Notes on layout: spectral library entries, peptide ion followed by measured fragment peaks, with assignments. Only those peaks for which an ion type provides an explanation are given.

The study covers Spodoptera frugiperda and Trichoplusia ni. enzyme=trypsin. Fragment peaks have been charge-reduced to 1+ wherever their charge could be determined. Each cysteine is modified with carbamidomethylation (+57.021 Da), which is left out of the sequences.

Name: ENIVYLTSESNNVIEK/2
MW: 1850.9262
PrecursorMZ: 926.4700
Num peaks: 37
136.076 5 immonium Y
147.113 6 y(1)
200.139 4 NI-CO internal
216.098 5 a(2)
226.082 26 b(2)-H2O
228.134 5 NI internal
244.093 100 b(2)
258.145 6 y(2)-H2O
263.139 6 VY internal
276.154 13 y(2)
316.127 4 SNN internal
327.203 6 NIV internal
329.181 10 a(3)
339.166 30 b(3)-H2O
357.176 90 b(3)
376.224 4 IVY internal
389.240 19 y(3)
415.194 5 SNNV internal
428.253 4 a(4)
438.234 16 b(4)-H2O
439.224 6 b(4)-NH3
456.245 18 b(4)
488.307 8 y(4)
591.312 4 a(5)
602.353 7 y(5)
619.313 7 b(5)
716.392 8 y(6)
803.427 24 y(7)
932.465 13 y(8)
1019.502 46 y(9)
1102.528 9 y(10)-H2O
1120.548 84 y(10)
1215.621 8 y(11)-H2O
1233.634 59 y(11)
1378.678 12 y(12)-H2O
1396.697 97 y(12)
1495.775 21 y(13)
Estimated confidence: 0.99